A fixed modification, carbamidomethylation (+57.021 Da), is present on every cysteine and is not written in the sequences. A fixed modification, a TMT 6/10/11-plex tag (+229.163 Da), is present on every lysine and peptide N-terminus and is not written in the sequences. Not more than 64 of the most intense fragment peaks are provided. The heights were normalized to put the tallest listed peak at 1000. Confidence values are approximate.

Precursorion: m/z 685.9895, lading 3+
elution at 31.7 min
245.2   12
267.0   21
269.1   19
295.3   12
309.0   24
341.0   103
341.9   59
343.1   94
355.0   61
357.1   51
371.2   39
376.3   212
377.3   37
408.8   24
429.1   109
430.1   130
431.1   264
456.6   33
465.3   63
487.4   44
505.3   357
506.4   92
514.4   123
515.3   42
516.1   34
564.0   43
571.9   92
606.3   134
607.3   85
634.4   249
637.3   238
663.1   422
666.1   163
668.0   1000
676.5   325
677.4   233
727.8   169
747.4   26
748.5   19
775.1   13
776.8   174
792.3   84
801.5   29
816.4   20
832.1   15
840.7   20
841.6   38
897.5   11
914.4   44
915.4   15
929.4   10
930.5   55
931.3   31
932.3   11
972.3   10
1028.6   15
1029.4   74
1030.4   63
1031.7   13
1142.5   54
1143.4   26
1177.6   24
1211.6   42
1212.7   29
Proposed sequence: TS(+79.97)STDEVLS(+79.97)LEEK (tentative); or TSS(+79.97)TDEVLS(+79.97)LEEK (doubtful); or T(+79.97)SSTDEVLS(+79.97)LEEK (doubtful); or TSST(+79.97)DEVLS(+79.97)LEEK (doubtful)
Protein match: Isoform E47 of Transcription factor E2-alpha (TCF3, P15923-2)
Location: 528-540
Taxon: Homo sapiens
Fragment ions, assuming the first:
m/z 376.3: y1
m/z 505.3: y2
m/z 634.4: y3
m/z 747.4: y4
m/z 914.4: y5
m/z 514.4: y6++
m/z 564.0: y7++
m/z 801.5: b5
m/z 930.5: b6
m/z 1029.4: b7
m/z 1142.5: b8
m/z 571.9: b8++
m/z 776.8: b11++
m/z 408.8: y5-H3PO4++
m/z 465.3: y6-H3PO4++
m/z 1028.6: y7-H3PO4
m/z 637.3: y9-H3PO4++
m/z 1211.6: b9-H3PO4
m/z 606.3: b9-H3PO4++
m/z 663.1: b10-H3PO4++
m/z 792.3: b12-H3PO4++
m/z 377.3: y1 iso1
m/z 506.4: y2 iso1
m/z 915.4: y5 iso1
m/z 1143.4: b8 iso1
m/z 1212.7: b9-H3PO4 iso1

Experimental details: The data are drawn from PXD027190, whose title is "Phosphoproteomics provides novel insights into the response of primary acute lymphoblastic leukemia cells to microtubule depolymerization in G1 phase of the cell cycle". Biological source: Homo sapiens. Experimental condition: strain: ALL-5 primary acute lymphoblastic leukemia cells; material: cells (G1 phase, elutriated); health: acute lymphoblastic leukemia; medium: Iscove's Modified Dulbecco's Medium with supplements; extract: phosphopeptide enriched (TiO2 and Fe-NTA). Protease used: trypsin. Tandem mass spectra were obtained on Orbitrap Fusion Lumos. Fragment masses are of low resolution, good to about 0.5 m/z.